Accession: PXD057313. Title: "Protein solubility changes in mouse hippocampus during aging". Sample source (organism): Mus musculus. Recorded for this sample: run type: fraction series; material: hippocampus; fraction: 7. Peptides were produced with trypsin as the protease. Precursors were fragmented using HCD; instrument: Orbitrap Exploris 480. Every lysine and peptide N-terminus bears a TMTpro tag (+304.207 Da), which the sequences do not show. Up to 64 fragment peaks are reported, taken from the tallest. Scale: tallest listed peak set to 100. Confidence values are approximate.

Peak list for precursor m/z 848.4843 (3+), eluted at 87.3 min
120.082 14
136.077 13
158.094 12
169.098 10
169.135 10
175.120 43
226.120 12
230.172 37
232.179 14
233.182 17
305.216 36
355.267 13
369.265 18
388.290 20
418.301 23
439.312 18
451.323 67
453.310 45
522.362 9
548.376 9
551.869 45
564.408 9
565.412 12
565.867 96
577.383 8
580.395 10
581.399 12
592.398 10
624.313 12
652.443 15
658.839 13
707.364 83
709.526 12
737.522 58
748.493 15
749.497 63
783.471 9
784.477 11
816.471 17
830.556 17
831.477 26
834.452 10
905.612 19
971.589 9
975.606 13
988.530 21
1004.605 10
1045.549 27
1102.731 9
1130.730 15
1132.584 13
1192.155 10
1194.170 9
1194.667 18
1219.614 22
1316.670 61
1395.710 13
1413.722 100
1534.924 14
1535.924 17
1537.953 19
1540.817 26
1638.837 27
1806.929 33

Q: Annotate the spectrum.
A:
y1 +R 175.120
y5 624.313
y7 +PL 834.452
y9 +PG 988.530
y10 +G 1045.549
y11 +S 1132.584
y12 +S 1219.614
y13 +P 1316.670
y13^2 658.839
y14 +P 1413.722
y14^2 707.364
y16 +PQ 1638.837
y18 +PA 1806.929
b1 +K 737.522
b1^2 369.265
b3 +PA 905.612
b3^2 453.310
b5 +PQ 1130.730
b5^2 565.867
y1-NH3 158.094
y14-H2O 1395.710
a1 709.526
a5 1102.731
int. PA 169.098
int. PQ 226.120
imm Y 136.077
cleaved tag 305.216

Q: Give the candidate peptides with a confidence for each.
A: KPAPQPPSSGPGPLSQAYR (very high, 99%)

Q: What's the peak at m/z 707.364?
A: m/z 707.364, ion y14^2, the last 14 residues (PPSSGPGPLSQAYR), charge 2+.

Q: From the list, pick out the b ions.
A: b1, b3 and b5.

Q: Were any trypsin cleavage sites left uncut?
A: There are none.